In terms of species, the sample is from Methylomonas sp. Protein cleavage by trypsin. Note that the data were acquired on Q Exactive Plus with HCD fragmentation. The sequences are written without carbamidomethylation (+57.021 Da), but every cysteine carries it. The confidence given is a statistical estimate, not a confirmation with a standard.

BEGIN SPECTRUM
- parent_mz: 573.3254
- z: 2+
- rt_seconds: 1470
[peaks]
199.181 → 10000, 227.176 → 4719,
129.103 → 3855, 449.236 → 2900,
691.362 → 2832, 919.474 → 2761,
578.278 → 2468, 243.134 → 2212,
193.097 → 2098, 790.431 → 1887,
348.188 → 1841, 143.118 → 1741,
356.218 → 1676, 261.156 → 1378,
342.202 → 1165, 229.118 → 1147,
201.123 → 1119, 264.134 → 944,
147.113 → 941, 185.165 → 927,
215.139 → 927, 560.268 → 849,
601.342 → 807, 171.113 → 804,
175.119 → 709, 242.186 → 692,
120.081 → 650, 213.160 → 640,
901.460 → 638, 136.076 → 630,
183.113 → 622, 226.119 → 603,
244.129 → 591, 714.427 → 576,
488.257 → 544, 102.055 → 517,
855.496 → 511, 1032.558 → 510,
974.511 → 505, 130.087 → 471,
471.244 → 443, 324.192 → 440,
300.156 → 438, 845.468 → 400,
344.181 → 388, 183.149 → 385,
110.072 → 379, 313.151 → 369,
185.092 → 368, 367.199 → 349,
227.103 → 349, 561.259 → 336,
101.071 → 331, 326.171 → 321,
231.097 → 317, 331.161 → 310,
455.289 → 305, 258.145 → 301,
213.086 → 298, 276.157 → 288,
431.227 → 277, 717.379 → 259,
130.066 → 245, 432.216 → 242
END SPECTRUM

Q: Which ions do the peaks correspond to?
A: y1 147.113, y2 261.156, y3 348.188, y4 449.236, y5 578.278, y6 691.362, y7 790.431, y8 919.474, y9 1032.558, b2 227.176, b3 356.218, b4 455.289, y1-H2O 129.103, y1-NH3 130.087, y2-NH3 244.129, y3-NH3 331.161, y4-H2O 431.227, y5-H2O 560.268, y8-H2O 901.460, a2 199.181, int. VI-CO 185.165, int. EV-CO 201.123, int. ET-H2O 213.086, int. VI 213.160, int. LE-CO 215.139, int. EV 229.118, int. ET 231.097, int. LE 243.134, int. LEV-H2O 324.192, int. IET-H2O 326.171, int. LEV 342.202, int. IET 344.181, int. EVIE 471.244, imm. E 102.055

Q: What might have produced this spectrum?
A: LLEVIETSNK, probability 0.99

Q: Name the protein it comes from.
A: Small ribosomal subunit protein uS17 (rpsQ, A0A177NZ85, Methylomonas koyamae), residues 78 to 87.